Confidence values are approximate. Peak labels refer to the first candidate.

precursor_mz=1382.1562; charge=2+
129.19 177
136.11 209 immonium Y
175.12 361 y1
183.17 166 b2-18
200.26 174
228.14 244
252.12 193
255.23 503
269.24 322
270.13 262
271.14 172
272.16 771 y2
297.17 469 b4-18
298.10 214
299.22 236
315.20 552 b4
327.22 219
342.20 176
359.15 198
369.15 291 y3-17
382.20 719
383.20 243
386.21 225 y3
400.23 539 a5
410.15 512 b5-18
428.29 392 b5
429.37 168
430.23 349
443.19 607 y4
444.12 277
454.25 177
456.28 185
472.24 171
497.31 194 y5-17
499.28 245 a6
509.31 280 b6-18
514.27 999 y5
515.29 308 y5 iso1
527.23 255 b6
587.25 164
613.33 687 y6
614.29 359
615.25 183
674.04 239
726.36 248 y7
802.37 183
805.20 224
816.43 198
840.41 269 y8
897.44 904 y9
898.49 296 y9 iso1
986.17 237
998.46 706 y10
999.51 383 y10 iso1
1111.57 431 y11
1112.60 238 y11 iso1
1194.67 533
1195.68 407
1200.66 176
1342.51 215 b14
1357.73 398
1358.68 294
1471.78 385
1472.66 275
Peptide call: EAGGIVSDFTGGHNYM[+15.9949]LTGNIVAGNPR
Estimated confidence: confident
Other candidates: none found
Mods: oxidation on M16
Chemical formula: C118H183N35O40S
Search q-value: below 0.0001
Taxon: Escherichia coli
Measured neutral mass: 2762.298 Da

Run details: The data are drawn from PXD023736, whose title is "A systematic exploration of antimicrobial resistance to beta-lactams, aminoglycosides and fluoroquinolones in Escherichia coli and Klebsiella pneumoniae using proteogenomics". Sample from Escherichia coli. Sample conditions: material: cell pellet; medium: Mueller-Hinton II broth; time: overnight culture. The proteins underwent trypsin digestion. MS instrument: Orbitrap Fusion Lumos | fragmentation: HCD. Fragment tolerance: 0.5 m/z.